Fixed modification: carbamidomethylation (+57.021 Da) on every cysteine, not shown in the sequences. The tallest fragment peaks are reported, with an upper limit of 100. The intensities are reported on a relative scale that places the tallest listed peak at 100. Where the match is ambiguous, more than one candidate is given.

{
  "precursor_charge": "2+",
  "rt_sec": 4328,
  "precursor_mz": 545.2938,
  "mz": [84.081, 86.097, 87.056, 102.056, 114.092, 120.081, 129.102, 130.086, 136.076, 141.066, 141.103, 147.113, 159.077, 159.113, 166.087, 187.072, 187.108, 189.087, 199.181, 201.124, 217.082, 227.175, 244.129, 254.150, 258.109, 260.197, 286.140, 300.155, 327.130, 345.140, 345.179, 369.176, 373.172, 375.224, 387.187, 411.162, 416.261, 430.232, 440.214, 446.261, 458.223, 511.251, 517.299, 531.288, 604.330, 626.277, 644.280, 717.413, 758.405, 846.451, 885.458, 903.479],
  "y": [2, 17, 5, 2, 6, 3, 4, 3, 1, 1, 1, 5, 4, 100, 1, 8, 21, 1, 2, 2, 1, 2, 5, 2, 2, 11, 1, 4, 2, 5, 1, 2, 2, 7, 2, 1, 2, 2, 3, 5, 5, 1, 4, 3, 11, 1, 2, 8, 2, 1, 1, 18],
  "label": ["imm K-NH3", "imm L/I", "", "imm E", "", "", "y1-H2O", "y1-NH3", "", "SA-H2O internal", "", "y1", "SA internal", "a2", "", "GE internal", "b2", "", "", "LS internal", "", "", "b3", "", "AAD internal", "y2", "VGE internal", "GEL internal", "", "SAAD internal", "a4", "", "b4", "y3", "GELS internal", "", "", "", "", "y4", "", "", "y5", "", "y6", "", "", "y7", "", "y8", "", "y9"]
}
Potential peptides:
  SVGELSAADLK	near certain
PTMs: none; Molecular formula: C46H80N12O18; Error: +1.6 ppm; Matched intensity: 83%; From protein: Phosphoglycerate kinase (LOC100801951, A0A0R0GFW6); Order taken from the database: S1-V2

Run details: Taxon: Glycine max. Sample conditions: material: leaf; setting: growth chamber, vermiculite; time: 28 days after planting. Proteins were digested with trypsin. Spectra from Q Exactive HF.